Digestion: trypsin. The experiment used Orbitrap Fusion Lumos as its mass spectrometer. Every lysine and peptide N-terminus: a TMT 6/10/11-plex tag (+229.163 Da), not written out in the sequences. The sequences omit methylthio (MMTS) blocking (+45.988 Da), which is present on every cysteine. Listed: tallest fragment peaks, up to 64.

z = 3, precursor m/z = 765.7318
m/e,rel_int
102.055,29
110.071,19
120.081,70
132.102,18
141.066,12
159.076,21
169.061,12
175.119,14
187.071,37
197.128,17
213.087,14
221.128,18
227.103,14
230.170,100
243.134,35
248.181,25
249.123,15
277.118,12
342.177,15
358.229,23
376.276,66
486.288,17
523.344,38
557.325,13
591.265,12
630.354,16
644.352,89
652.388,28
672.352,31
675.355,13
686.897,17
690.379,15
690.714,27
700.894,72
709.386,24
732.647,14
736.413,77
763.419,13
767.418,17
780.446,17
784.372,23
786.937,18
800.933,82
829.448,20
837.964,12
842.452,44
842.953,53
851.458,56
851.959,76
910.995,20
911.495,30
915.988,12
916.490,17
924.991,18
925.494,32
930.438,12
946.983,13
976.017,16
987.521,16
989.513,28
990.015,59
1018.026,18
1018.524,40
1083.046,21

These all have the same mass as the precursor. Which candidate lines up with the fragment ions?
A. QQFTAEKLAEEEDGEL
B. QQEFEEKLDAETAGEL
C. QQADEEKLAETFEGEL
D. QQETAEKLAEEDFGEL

Chosen: C (QQADEEKLAETFEGEL). Matching b and y ions: 5 for A, 5 for B, 14 for C and 7 for D.

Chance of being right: 0.99
Ion assignments:
230.170: intact tag
644.352: b7(2+)
800.933: b10(2+)
736.413: b9(2+)
851.959: b11(2+)+i
700.894: b8(2+)
120.081: imm. F
990.015: b13(2+)+i
851.458: b11(2+)
842.953: b11-H2O(2+)+i
842.452: b11-H2O(2+)
1018.524: b14(2+)+i
187.071: internal AD
243.134: y2-H2O
925.494: b12(2+)+i
672.352: b4
102.055: imm. E
989.513: b13(2+)
358.229: b1
784.372: b5-NH3
159.076: internal AD-CO
132.102: y1
221.128: internal TF-CO
924.991: b12(2+)
1018.026: b14(2+)
916.490: b12-H2O(2+)+i
486.288: b2
249.123: internal TF
557.325: b3
277.118: internal FE
915.988: b12-H2O(2+)
930.438: b6